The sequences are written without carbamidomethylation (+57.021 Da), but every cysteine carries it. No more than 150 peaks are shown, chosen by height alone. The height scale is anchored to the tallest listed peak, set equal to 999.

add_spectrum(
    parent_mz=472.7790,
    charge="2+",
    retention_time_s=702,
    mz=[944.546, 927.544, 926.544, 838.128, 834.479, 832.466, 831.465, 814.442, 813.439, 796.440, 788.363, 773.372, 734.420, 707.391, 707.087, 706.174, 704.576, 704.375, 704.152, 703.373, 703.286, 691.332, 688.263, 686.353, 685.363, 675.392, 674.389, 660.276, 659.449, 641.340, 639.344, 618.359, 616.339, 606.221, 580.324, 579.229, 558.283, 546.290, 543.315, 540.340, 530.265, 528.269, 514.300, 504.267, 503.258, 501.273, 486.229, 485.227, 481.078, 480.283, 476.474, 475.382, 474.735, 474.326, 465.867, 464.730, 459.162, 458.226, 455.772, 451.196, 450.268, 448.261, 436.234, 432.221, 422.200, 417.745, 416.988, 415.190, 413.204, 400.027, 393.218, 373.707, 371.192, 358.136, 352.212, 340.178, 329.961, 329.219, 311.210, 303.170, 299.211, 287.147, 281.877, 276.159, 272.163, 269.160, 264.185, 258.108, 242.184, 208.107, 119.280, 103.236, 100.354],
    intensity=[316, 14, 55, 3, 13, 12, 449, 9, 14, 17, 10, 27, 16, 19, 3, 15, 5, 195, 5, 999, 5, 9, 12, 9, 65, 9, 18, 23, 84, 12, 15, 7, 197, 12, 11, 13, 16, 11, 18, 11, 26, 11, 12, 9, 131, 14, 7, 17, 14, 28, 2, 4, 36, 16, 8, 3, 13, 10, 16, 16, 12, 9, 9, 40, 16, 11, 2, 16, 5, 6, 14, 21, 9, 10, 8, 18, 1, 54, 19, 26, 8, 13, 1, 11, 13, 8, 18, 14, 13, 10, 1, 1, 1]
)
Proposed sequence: IKSLAEGAR
How sure: secure, 99%
Modified residues: none; Molecular formula: C40H73N13O13; Backbone bonds with an ion: 5 of 8; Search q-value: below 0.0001; From protein: Large ribosomal subunit protein uL18 (rplR, A0A1J7CP06); Position in protein: 102-110; Species: Flavobacterium johnsoniae; Neutral mass: 943.543 Da
Fragment ions: b2 at 242.184, AEG internal at 258.108, b3-H2O at 311.210, b3 at 329.219, LAEG internal at 371.192, y4-NH3 at 415.190, y4 at 432.221, y5 at 503.258, y6 at 616.339, y7-H2O at 685.363, y7-NH3 at 686.353, y7 at 703.373, y7 isotope at 704.375, y8 at 831.465, y8 isotope at 832.466, precursor at 944.546

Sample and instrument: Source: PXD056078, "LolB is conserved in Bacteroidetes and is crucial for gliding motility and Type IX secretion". The sample is from Flavobacterium johnsoniae. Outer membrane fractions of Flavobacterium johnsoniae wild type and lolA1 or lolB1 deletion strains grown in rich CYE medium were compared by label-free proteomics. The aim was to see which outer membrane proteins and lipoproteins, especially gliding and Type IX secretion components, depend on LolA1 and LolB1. The protease here was trypsin. For these measurements the instrument was timsTOF Pro.